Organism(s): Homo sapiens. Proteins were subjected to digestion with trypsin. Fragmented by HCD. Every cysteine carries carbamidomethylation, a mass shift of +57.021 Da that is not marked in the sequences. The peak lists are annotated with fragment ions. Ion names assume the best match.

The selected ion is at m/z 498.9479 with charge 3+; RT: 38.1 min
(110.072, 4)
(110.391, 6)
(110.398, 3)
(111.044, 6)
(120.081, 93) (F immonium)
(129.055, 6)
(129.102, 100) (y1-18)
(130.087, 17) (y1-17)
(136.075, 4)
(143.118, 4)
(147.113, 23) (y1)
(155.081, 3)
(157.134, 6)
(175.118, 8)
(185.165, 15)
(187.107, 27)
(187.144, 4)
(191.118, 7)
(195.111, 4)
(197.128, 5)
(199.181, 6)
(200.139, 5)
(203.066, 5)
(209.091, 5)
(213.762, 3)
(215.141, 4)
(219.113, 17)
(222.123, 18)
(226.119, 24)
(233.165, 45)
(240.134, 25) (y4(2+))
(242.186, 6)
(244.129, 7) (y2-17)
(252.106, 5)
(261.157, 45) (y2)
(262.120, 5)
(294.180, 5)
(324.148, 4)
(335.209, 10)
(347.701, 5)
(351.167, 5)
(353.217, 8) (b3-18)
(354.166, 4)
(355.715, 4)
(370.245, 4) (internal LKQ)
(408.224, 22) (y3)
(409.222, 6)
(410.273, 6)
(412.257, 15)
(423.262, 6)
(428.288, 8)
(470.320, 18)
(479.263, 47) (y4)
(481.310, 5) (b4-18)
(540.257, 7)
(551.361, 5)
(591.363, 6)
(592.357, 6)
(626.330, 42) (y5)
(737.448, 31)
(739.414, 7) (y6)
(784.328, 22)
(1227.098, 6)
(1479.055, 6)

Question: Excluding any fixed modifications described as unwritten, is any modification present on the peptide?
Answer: No, nothing to report.

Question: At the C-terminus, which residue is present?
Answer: That is lysine (K).

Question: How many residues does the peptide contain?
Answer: Residues: 12.

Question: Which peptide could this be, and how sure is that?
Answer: EKLKQELFAFNK
ID confidence: very high

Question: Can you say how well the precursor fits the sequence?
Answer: A theoretical m/z of 498.9487 puts the error at -1.6 ppm.

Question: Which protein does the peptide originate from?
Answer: Lethal(2) giant larvae protein homolog 1 (LLGL1, Q15334), residues 16 to 27.

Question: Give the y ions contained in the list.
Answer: y1, y2, y3, y4, y5 and y6.

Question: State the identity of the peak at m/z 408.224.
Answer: You are looking at y3 at m/z 408.224, which corresponds to the last 3 residues (FNK), charge 1+.